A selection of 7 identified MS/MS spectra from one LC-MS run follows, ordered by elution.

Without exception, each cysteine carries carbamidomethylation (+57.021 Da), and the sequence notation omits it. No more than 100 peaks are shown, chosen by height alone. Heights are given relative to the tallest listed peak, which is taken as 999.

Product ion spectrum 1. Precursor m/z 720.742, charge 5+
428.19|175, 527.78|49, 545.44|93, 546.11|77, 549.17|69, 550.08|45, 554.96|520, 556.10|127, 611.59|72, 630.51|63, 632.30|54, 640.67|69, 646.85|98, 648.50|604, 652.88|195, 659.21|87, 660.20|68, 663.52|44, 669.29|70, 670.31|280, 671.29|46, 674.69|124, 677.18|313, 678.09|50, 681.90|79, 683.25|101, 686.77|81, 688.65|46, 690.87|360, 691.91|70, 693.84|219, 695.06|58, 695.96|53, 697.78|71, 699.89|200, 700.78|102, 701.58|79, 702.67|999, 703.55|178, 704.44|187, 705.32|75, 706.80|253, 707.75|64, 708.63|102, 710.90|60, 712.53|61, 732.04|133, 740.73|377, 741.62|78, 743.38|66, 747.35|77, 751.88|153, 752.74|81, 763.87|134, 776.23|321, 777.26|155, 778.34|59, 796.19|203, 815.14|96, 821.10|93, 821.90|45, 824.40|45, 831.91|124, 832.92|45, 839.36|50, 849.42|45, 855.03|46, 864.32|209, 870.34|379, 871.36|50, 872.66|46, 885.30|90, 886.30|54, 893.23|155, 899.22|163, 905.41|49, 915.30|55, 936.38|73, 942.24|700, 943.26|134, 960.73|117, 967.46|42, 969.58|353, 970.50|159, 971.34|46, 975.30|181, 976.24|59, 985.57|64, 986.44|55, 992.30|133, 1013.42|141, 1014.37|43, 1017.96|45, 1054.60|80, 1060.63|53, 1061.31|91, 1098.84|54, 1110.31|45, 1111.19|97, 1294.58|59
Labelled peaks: 549.17 y4, 677.18 y5 +Q, 776.23 y6 +V, 905.41 y7 +E, 992.30 y8 +S, 690.87 y12++, 872.66 y15++ +LHI, 969.58 y17++ +PP, 646.85 y17+++, 683.25 b11++, 751.88 b12++ +H, 831.91 b13++ +C, 740.73 b18+++, 870.34 b22+++, 899.22 b23+++ +S, 942.24 b24+++ +E, 975.30 b25+++ or y8-NH3, 678.09 y5 13C, 777.26 y6 13C
Interpretation: RESEKENYLSEHCPPLHIPGSM[Oxidation]SEVQELCK (good, 90%)
Residues the ladder does not order: R1-E11, L16-I18, P19-M22, E27-K30

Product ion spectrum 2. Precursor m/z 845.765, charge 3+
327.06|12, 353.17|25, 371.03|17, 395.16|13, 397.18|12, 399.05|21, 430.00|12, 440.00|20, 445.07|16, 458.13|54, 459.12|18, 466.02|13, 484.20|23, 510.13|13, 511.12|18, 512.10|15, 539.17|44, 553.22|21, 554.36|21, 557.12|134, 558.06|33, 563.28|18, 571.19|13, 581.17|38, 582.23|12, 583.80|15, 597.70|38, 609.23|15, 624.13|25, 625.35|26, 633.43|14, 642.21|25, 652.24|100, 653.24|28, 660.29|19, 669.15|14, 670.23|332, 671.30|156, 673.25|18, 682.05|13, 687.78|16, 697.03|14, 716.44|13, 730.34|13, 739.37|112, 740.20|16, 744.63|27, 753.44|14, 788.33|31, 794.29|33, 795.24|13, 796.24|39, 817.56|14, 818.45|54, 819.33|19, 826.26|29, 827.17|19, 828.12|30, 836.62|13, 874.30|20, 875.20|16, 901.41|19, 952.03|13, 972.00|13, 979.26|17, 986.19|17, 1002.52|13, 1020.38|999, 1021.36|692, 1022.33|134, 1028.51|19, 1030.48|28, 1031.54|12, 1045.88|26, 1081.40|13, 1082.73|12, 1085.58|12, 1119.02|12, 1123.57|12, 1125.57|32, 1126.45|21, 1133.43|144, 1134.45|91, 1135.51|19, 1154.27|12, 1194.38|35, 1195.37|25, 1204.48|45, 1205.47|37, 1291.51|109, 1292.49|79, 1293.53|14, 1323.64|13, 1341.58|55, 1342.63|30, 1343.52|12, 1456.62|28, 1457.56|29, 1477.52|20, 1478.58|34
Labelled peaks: 788.33 y7, 1030.48 y9 +EI, 1341.58 y12 +PTL, 1194.38 b10, 597.70 b10++, 1291.51 b11 +P, 1045.88 b18++, 557.12 y5-NH3, 1125.57 y10-H2O, 652.24 y17-H2O+++ or y17-NH3+++, 558.06 y5-NH3 13C, 1031.54 y9 13C, 1195.37 b10 13C, 1292.49 b11 13C, 1342.63 y12 13C
Interpretation: NLAHQHQSMFPTLEIDVEGQLK (good, 90%)
Residues the ladder does not order: N1-F10, T12-L13, E14-I15, D16-E18, G19-K22

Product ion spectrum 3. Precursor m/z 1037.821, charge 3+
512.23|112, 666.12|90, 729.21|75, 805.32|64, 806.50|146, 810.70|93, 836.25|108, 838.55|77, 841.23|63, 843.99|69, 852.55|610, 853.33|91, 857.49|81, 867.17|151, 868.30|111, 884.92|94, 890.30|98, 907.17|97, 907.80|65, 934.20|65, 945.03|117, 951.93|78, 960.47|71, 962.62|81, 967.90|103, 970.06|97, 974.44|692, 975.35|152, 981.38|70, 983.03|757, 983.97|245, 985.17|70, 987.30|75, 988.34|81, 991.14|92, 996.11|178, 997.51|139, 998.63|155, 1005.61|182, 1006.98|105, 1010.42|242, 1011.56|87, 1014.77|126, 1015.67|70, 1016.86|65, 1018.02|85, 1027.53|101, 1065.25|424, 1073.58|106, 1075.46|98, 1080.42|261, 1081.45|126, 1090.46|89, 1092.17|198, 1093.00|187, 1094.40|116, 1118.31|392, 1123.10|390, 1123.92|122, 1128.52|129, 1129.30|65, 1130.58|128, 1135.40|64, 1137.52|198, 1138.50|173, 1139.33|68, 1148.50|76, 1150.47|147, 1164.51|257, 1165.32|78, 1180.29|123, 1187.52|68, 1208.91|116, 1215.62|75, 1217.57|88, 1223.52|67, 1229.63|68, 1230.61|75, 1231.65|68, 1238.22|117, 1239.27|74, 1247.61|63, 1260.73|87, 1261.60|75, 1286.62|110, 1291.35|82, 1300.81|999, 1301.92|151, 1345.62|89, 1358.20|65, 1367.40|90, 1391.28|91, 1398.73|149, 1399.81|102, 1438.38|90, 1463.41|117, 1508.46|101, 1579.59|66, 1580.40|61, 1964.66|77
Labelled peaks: 1137.52 y9, 1367.40 y11 +ET, 974.44 y17++, 1010.42 y18++ +A, 1123.10 y20++ +PE, 1187.52 y21++ +E, 1300.81 y23++ +PE, 1398.73 y25++ +PV, 512.23 b5, 1164.51 b11, 988.34 b19++, 1075.46 b10-H2O, 1027.53 b20-H2O++, 1092.17 b21-H2O++, 1138.50 y9 13C, 1165.32 b11 13C
Interpretation: ESVPVPEEPEAPPASVEETPEETIYEEK (good, 90%)
Residues the ladder does not order: E1-V3, P4-V5, P6-E7, P9-E10, P12-E17, E18-T19, P20-K28

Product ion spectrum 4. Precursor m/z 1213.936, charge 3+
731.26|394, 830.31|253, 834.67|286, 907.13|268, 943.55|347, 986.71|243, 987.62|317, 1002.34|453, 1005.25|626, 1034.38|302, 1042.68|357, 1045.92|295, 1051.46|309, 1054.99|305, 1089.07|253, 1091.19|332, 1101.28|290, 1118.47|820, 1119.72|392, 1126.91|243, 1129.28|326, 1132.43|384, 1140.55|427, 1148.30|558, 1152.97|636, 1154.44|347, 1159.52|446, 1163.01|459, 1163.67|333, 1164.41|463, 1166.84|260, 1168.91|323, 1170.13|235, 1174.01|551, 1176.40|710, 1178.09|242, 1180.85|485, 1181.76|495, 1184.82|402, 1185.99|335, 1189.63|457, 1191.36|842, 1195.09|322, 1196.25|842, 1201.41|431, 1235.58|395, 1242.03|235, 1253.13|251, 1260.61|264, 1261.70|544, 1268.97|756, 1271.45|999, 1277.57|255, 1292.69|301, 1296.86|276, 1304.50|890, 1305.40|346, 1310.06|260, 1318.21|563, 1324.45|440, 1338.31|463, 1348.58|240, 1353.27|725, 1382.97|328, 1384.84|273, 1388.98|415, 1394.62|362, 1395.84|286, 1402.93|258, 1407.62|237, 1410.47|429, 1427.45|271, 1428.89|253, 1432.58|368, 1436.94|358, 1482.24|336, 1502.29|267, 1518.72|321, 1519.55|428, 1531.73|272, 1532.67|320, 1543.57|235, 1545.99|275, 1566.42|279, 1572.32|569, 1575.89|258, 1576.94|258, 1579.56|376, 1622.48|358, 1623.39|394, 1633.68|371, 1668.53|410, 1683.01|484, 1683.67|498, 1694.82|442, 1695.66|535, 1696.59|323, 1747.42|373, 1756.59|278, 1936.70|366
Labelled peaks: 1005.25 y9, 1118.47 y10 +I, 1304.50 y12 +SV, 830.31 y15++ +ELI, 986.71 y18++ +SPQ, 1432.58 y25++, 1034.38 b8, 1427.45 b11 +DFM, 1668.53 b13 +QL, 834.67 b13++, 1168.91 b19++, 1261.70 b21++ +SV, 1318.21 b22++ +I, 1519.55 b26++, 1683.01 b29++ +LNV, 1633.68 y28++ or b28++, 1305.40 y12 13C
Interpretation: FVQICKEEDFMQLSPQELISVISNDSLNVEK (firm, 99%)
Residues the ladder does not order: F1-K6, D9-M11, Q12-L13, S14-Q16, E17-I19, S20-V21, S23-S26, L27-V29, E30-K31

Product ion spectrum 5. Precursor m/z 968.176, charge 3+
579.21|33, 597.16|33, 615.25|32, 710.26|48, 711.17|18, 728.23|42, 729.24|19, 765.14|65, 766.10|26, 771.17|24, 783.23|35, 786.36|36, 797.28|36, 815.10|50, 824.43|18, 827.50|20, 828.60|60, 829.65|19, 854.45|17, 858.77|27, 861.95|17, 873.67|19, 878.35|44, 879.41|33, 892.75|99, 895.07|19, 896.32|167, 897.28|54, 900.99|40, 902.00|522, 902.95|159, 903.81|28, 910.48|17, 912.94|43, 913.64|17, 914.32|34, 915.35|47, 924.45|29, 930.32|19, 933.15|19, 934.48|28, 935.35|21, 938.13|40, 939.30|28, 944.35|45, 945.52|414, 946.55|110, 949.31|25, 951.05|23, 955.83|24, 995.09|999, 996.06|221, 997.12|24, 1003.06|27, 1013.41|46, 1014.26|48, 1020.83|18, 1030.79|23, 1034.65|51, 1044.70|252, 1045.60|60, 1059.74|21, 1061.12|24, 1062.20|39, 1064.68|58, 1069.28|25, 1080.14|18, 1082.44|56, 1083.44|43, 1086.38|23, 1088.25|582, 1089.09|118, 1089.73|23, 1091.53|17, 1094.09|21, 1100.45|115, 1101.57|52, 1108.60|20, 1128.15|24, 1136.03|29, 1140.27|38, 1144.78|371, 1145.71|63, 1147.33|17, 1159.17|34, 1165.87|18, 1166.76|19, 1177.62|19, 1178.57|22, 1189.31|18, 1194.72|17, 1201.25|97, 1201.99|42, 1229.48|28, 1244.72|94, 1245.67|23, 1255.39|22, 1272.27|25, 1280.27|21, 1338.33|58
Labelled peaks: 902.00 y16++, 945.52 y17++ +S, 995.09 y18++ +V, 1044.70 y19++ +V, 1088.25 y20++ +S, 1144.78 y21++ +L, 1201.25 y22++ +L, 1244.72 y23++ +S, 615.25 b6, 1100.45 b11, 896.32 b9-H2O, 897.28 b9-H2O 13C, 1101.57 b11 13C
Interpretation: EVDASLLSVVSFPAFAVEDSHLVELTK (good, 90%)
Residues the ladder does not order: E1-A4, F12-K27

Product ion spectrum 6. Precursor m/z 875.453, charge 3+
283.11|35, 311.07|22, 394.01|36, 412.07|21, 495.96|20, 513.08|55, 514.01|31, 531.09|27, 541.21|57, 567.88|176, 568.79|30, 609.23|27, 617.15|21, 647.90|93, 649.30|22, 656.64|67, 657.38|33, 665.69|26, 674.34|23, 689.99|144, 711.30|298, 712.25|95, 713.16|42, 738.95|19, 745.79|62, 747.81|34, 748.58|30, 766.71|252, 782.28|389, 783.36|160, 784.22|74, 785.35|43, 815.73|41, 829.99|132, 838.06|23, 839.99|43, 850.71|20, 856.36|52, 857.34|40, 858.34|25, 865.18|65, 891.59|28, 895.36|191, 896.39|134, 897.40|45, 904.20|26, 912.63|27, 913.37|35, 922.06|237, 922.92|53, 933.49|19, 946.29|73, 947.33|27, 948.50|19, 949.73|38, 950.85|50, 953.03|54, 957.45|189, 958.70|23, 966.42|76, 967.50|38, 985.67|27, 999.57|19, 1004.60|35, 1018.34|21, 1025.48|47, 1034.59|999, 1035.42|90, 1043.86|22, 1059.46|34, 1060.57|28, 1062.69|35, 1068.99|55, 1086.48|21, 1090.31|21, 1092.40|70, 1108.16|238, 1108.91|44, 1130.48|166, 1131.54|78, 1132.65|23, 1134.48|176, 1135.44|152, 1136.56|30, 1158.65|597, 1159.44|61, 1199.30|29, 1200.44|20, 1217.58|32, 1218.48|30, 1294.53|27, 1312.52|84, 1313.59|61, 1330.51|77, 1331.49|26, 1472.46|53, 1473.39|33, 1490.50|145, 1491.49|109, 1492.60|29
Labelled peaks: 711.30 y5, 782.28 y6 +A, 895.36 y7 +I, 966.42 y8 +A, 1134.48 y10 +PA, 567.88 y10++, 1294.53 y11 +C, 647.90 y11++, 747.81 y13++ +SL, 839.99 y15++ +LA, 617.15 b6, 946.29 b9 +EAE, 1059.46 b10 +L, 1130.48 b11 +A, 1217.58 b12 +S, 609.23 b12++, 1330.51 b13 +L, 665.69 b13++, 1490.50 b14 +C, 745.79 b14++, 829.99 b16++ +PA, 922.06 b18++ +AI, 957.45 b19++ +A, 1312.52 b13-H2O, 712.25 y5 13C, 896.39 y7 13C, 947.33 b9 13C, 967.50 y8 13C, 1060.57 b10 13C, 1131.54 b11 13C, 1135.44 y10 13C, 1218.48 b12 13C, 1313.59 b13-H2O 13C, 1331.49 b13 13C, 1491.49 b14 13C
Interpretation: FGEGLLEAELASLCPAAIAPYYLR (firm, 99%)
Residues the ladder does not order: F1-L6, E7-E9, P15-A16, P20-R24

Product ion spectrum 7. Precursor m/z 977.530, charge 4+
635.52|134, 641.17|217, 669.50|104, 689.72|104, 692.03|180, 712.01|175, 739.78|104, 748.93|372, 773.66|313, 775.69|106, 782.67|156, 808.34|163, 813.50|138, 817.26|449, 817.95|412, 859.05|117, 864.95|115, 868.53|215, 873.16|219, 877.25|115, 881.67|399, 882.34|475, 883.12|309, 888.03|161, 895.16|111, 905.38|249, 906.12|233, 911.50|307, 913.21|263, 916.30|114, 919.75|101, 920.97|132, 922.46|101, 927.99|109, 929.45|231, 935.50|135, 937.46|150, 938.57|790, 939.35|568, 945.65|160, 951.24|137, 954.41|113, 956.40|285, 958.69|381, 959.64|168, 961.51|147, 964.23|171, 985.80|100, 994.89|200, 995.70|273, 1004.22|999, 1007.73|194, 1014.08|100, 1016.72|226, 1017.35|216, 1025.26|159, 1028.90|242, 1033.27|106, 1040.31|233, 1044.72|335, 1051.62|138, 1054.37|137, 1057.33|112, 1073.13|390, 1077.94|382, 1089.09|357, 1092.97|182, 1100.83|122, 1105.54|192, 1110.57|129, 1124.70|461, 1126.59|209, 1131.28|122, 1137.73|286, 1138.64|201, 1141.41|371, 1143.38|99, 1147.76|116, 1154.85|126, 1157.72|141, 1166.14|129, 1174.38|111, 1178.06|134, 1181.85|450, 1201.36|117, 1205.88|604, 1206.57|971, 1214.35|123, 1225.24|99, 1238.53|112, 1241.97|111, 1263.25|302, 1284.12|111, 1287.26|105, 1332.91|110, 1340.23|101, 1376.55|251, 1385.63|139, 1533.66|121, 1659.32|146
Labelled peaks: 881.67 y7, 938.57 y16++, 1044.72 y18++ +VL, 1124.70 y19++ +C, 1206.57 y20++ +Y, 929.45 b9, 748.93 b14++, 1016.72 b18++, 1073.13 b19++ +I, 911.50 b9-H2O, 1137.73 b20++ or b11-H2O
Interpretation: LDRLEASSGILEVLYCVLIESPEVLNIIQENHIK (good, 90%)
Residues the ladder does not order: L1-G9, I10-L14, V17-L18, E20-I27, I28-K34

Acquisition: The sample was digested using trypsin. The spectra were recorded with CID fragmentation. Fragment masses are of low resolution, good to about 0.5 m/z.